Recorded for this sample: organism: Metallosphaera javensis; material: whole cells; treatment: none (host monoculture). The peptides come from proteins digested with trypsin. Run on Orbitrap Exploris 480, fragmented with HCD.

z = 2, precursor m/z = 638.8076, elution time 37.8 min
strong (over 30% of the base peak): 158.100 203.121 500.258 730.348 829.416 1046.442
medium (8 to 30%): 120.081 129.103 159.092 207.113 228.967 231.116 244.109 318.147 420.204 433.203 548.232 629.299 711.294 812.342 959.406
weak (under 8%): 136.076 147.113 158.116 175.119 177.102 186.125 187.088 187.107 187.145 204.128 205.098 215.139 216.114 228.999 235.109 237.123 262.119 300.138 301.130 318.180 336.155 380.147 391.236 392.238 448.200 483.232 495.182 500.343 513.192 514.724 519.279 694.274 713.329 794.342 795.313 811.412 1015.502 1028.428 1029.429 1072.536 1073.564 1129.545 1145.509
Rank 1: FGGWVTEPNNR (prob. 0.99)
Mass error: +0.8 ppm
Matched intensity: 36%
Cleavages seen: 8 of 10
Precursor neutral mass: 1275.601 Da
Stretches of unproven order: P8-N10
Peak assignments: 120.081 is Imm-F, 159.092 is Imm-W, 175.119 is y1, 177.102 is a2, 187.088 is b2-H2O, 205.098 is b2, 244.109 is b3-H2O, 262.119 is b3, 301.130 is int GGW, 420.204 is a4, 448.200 is b4, 483.232 is y4-NH3, 500.258 is y4, 629.299 is y5, 713.329 is y6-NH3, 730.348 is y6, 811.412 is y7-H2O, 829.416 is y7, 1015.502 is y8, 1129.545 is y10
Likely interfering peptide: MVSFTYDDNGK (2+), giving 147.113 is y1, 231.116 is b2, 318.147 is b3, 318.180 is y3, 433.203 is y4, 548.232 is y5, 711.294 is y6, 812.342 is y7, 959.406 is y8, 1046.442 is y9, 1145.509 is y10